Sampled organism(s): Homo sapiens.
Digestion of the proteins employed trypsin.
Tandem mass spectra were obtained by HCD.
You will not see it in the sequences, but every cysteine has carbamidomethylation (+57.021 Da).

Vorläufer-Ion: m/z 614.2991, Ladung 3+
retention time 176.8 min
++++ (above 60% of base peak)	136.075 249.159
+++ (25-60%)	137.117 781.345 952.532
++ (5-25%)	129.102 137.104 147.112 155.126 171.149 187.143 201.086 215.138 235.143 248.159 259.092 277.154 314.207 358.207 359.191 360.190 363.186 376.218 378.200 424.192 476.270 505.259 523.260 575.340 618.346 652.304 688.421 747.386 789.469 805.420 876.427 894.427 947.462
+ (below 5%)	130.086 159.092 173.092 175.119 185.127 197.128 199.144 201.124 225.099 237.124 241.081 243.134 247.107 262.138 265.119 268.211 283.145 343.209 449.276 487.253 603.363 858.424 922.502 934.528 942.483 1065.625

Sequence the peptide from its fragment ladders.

The 3+ precursor ion, m/z 614.2991, has neutral mass 1839.875 Da.

y ladder from the C-terminus, baseline water + proton = 19.018:
y1 147.112: +128.094 = K
y2 248.159: +101.047 = T
y3 376.218: +128.059 = Q
y4 505.259: +129.041 = E
y5 618.346: +113.087 = L/I
y6 747.386: +129.040 = perhaps E
y7 876.427: +129.041 = E
y8 947.462: +71.035 = A
From: last y ion; to: whole peptide (MH+); difference: 893.42 = a stretch of undetermined residues

b series from the N-terminal end, starting value H+ (1.007):
b2 225.099: +224.092 = maybe H + S; order not shown
b4 424.192: +199.093 = maybe A + Q; order not shown
b5 523.260: +99.068 = V
b6 652.304: +129.044 = E
b7 781.345: +129.041 = E
b8 894.427: +113.082 = L/I

Putting the steps together: <gap 224.092><gap 199.093>VEELAE<gap 129.040>LEQTK. This is not a full sequence. L is written for L/I.

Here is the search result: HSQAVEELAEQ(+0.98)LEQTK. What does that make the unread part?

HS weighs 224.091, for the gap of 224.092.
QA weighs 199.096, for the gap of 199.093.
Q(+0.98) weighs 129.043, for the gap of 129.040.
Calculated mass 1839.885 Da; observed 1839.875 Da.

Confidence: fairly confident, 90%
Peak identities:
129.102,y1-H2O
130.086,y1-NH3
147.112,y1
225.099,b2
248.159,y2
358.207,y3-H2O
359.191,y3-NH3
376.218,y3
424.192,b4
487.253,y4-H2O
505.259,y4
523.260,b5
618.346,y5
652.304,b6
747.386,y6
781.345,b7
858.424,y7-H2O
876.427,y7
894.427,b8
947.462,y8